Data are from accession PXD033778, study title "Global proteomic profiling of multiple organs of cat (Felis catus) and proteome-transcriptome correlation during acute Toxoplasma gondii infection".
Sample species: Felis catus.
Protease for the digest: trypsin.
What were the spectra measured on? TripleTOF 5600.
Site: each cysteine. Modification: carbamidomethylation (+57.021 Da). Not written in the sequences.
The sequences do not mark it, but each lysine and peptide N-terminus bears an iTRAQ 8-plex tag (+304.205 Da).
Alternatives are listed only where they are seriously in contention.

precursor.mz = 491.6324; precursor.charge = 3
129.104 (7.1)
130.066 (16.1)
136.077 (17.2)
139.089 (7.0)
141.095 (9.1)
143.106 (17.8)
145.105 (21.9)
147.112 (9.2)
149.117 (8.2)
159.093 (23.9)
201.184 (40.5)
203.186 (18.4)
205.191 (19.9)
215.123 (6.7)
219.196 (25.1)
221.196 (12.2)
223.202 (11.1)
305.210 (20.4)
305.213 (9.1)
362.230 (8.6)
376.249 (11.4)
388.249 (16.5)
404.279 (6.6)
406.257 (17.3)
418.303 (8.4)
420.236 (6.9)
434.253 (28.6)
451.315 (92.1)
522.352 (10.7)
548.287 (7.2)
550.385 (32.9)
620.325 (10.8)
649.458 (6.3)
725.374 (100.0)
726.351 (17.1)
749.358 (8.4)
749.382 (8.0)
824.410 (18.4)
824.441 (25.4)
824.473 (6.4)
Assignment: TFGDVVVK
Confidence: 99%
Molecular formula: C54[13C]14H113N15[15N]2O18
Theoretical neutral mass: 1471.8860 Da
Intensity explained: 39%
Bonds covered: 5 of 7
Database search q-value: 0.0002
Source protein: protein-tyrosine-phosphatase (PTPRC, A0ABI7W5B3)
Organism: Felis catus
Fragment matches: 305.210: whole tag, 406.257: b1, 451.315: y1, 550.385: y2, 649.458: y3, 725.374: b4, 824.441: b5